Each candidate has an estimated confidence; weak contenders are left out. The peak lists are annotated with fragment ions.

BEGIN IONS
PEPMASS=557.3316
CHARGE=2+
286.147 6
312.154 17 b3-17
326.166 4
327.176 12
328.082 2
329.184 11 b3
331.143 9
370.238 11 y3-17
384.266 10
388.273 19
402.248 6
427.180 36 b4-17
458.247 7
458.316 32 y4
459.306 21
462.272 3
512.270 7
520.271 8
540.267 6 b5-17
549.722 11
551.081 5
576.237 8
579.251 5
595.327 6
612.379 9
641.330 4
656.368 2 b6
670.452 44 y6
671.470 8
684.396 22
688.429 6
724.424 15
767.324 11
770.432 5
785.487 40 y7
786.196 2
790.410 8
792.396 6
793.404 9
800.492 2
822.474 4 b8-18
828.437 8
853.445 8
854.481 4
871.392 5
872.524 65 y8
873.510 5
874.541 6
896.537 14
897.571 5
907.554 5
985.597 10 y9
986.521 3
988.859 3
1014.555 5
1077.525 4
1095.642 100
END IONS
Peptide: QLSDLVALVR
How sure: 99%
Other possibilities: -
Matched intensity: 39% | Bonds covered: 5 of 9 | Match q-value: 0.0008 | Measured neutral mass: 1112.649 Da | Order not fixed by the main ion series: L5-V6, A7-R10

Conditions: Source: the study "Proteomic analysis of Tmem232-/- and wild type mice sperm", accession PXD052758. Derived from Mus musculus. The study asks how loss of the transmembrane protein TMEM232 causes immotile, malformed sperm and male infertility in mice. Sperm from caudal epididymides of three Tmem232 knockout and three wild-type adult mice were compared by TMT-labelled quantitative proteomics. Recorded for this sample: material: sperm from caudal epididymis; time: 8 weeks old; multiplexed genotypes: Tmem232 knockout and wild type. The peptides come from proteins digested with trypsin. Instrument of acquisition: timsTOF Pro. Processing: isotope clusters collapsed and converted to charge 1; other peaks left as measured.